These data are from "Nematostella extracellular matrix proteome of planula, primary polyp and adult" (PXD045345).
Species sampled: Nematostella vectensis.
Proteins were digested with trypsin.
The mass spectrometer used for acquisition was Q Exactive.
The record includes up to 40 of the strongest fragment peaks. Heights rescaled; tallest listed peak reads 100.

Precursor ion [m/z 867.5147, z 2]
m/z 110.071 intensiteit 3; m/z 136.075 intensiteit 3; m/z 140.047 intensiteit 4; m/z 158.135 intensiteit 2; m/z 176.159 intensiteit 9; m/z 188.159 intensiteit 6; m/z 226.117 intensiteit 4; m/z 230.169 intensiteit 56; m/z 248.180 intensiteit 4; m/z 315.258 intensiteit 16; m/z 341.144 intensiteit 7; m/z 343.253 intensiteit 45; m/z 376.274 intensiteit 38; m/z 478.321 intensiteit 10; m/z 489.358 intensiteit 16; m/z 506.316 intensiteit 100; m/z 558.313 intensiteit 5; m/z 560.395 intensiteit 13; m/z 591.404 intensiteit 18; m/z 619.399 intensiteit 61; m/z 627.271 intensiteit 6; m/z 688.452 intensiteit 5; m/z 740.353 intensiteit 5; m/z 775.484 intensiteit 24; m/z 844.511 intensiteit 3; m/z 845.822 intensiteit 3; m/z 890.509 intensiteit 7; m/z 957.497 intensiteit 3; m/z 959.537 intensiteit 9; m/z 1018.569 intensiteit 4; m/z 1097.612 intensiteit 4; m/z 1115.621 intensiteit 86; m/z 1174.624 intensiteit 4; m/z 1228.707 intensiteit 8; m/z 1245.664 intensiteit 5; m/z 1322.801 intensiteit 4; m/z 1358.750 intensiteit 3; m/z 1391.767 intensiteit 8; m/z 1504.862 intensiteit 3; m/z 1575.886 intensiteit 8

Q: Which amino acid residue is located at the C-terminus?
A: K = lysine.

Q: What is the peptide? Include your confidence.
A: (tmt)-LYIPQDSQAIK(tmt)
Confidence in the match: high, 99%

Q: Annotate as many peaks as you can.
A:
506.32	b2
1115.62	y8
619.40	b3
230.17	cleaved tag
343.25	b1
376.27	y1
775.48	y5
591.40	a3
315.26	a1
489.36	y2
560.40	y3
478.32	a2
959.54	b6
1391.77	y10
1228.71	y9
341.14	internal-PQD
890.51	y6
627.27	internal-PQDSQA
1245.66	b9
558.31	y8++
688.45	y4
226.12	internal-PQ
1097.61	y8-H2O
1018.57	y7
1174.62	b8
844.51	b5
136.08	immonium Y
1358.75	b10

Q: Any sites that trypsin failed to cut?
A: Missed cleavages: none.

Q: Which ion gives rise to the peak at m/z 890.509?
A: The ion observed at m/z 890.509 is y6. It represents the last 6 residues (DSQAIK), charge 1+.

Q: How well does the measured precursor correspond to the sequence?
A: The mass error is +1.1 ppm, as the calculated m/z is 867.5137.